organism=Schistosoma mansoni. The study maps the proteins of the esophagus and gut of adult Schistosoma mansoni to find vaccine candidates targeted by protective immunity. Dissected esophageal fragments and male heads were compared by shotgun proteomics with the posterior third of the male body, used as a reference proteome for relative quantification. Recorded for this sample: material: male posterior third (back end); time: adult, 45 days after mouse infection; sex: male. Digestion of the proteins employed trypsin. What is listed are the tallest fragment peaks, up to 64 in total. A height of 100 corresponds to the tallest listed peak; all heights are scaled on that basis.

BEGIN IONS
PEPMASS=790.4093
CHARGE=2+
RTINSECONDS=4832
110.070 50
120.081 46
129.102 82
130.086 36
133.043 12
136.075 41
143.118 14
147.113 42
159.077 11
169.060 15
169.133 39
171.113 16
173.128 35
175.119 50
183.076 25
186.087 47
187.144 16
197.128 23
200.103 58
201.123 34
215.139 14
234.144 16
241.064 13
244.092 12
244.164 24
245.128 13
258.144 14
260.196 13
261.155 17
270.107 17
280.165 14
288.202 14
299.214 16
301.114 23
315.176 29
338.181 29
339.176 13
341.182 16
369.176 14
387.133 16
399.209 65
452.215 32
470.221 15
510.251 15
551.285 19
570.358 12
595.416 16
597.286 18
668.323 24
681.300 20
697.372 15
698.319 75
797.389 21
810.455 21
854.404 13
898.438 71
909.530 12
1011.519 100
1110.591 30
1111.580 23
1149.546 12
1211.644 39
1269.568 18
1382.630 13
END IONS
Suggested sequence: NGPVTVITVPSDHSR as its M+1 isotope
Probability: 0.90
Calculated mass: 1577.8162 Da; Intensity explained: 34%; Order taken from the database: N1-V4, P10-D12, H13-S14
Ion assignments: 110.070 [H immonium], 175.119 [y1], 245.128 [y2-NH3], 399.209 [y3], 452.215 [b5-NH3], 551.285 [b6-NH3], 681.300 [y6-NH3], 698.319 [y6], 797.389 [y7], 898.438 [y8], 1011.519 [y9], 1110.591 [y10], 1211.644 [y11]